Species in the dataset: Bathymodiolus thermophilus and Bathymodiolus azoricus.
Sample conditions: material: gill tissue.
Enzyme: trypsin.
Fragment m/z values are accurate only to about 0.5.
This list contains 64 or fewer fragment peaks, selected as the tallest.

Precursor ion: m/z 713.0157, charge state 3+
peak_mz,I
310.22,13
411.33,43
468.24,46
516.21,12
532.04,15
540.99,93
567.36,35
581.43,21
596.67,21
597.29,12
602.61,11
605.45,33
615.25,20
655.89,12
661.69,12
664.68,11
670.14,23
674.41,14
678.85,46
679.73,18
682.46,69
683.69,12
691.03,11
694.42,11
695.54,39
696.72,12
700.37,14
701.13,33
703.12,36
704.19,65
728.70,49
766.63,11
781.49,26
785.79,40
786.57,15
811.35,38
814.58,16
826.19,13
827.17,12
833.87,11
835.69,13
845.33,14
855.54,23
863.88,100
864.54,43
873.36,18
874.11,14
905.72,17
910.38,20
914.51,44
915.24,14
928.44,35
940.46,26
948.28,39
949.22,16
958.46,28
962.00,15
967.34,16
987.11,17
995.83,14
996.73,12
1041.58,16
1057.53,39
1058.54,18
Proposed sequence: HWSQNLSNIEFVDGVTYK, high
Calculated mass: 2136.0276 Da
Precursor error: -1.1 ppm
Bonds covered: 8 of 17
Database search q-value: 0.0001
Residues whose order the peaks leave open: H1-I9, Y17-K18
Fragment matches:
310.22,y2
411.33,y3
540.99,b9(2+)
567.36,y5
605.45,b10(2+)
678.85,b11(2+)
682.46,y6
728.70,b12(2+)
781.49,y7
785.79,b13(2+)
814.58,b14(2+)
863.88,y15(2+) or b15(2+)
914.51,b16(2+)
928.44,y8
987.11,b17-H2O(2+)
1057.53,y9
1058.54,y9 isotope